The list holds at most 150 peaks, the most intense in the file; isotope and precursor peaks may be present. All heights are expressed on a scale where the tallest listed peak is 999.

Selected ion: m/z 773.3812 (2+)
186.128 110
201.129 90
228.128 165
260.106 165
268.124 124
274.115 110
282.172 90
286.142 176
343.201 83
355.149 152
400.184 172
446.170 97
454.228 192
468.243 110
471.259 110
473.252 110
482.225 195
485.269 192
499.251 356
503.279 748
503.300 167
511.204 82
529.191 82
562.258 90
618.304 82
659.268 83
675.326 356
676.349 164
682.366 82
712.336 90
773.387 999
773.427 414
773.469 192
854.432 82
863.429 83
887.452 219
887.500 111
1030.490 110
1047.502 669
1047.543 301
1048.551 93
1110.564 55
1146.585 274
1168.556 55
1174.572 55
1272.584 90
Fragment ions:
773.387	precursor 2+
503.279	y5
1047.502	y10
499.251	b5
675.326	y7
1146.585	y11
482.225	b5-NH3
485.269	y5-H2O
286.142	b3
400.184	b4
260.106	int(VC[+57.0215])
268.124	b3-H2O
887.500	y9
471.259	a5
1030.490	y10-NH3
618.304	y6
Match: GDINVC[+57.0215]IVGDPSTAK (near certain, 99%)
Mods: carbamidomethylation on C6; Formula: C64H108N18O24S; Calculated monoisotopic mass: 1544.7505 Da; Error: -1.7 ppm; Intensity explained: 56%; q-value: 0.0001; Protein: DNA replication licensing factor MCM6 (MCM6, Q14566); Order taken from the database: G1-I3, I7-V8, P11-K15

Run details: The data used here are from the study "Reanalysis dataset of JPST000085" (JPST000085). This one is from Homo sapiens. Sample details: strain: 585A1 induced pluripotent stem cell line; material: cells. enzyme=trypsin. Mass spectrometer: TripleTOF 5600.